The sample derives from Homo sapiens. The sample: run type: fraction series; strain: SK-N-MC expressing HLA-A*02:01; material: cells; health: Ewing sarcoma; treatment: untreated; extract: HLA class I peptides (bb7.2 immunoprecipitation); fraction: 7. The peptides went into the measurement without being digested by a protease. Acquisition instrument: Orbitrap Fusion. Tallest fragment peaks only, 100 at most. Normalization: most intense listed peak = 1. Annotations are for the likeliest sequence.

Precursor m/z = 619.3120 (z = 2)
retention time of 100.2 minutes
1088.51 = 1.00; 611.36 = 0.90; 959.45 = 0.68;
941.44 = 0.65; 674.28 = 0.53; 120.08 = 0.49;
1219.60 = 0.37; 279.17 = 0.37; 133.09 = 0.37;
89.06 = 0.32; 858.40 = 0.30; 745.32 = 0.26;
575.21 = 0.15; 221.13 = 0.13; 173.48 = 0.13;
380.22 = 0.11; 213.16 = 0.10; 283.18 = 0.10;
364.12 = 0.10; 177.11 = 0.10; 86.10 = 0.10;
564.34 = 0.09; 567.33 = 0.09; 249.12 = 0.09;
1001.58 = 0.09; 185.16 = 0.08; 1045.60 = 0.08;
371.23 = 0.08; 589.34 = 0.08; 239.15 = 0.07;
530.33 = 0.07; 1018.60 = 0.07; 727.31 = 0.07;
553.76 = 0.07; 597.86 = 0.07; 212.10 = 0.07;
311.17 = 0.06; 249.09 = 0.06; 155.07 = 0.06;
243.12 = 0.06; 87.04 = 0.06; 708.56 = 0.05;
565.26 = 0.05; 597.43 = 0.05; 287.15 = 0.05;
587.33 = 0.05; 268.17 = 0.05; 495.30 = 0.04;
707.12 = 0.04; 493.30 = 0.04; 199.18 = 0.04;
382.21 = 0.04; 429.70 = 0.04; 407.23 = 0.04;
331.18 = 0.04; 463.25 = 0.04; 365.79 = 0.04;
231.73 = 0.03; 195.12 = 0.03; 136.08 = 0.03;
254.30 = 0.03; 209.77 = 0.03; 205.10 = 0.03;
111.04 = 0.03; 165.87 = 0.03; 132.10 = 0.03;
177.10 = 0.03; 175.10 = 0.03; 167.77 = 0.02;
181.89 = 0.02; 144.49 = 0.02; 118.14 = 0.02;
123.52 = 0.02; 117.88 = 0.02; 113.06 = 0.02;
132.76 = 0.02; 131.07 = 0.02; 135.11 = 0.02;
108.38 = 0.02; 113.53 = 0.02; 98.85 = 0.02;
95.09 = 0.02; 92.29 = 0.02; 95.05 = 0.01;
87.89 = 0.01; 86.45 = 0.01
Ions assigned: [(132.10, "y1 +L"), (279.17, "y2 +F"), (380.22, "y3 +T"), (493.30, "y4 +L"), (564.34, "y5 +A"), (249.09, "b2 +M[Oxidation]T"), (364.12, "b3 +D"), (575.21, "b5 +PN"), (674.28, "b6 +V"), (745.32, "b7 +A"), (858.40, "b8 +L"), (959.45, "b9 +T"), (727.31, "b7-H2O"), (941.44, "b9-H2O"), (1088.51, "b10-H2O"), (212.10, "internal-PN"), (221.13, "internal-TF-CO"), (249.12, "internal-TF"), (311.17, "internal-PNV"), (382.21, "internal-PNVA"), (86.10, "L/I immonium"), (120.08, "F immonium")]
Candidate sequences:
#1 M[Oxidation]TDPNVALTFL | firm
Modified residues: oxidation on M1 | Molecular formula: C55H88N12O18S | Mass error: +2.8 ppm | Explained intensity: 54% | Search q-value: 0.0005 | Source protein: 26S proteasome non-ATPase regulatory subunit 13 (PSMD13, Q9UNM6) | Position in protein: 87-97 | Neutral mass: 1236.609 Da | Stretches of unproven order: M1-T2, P4-N5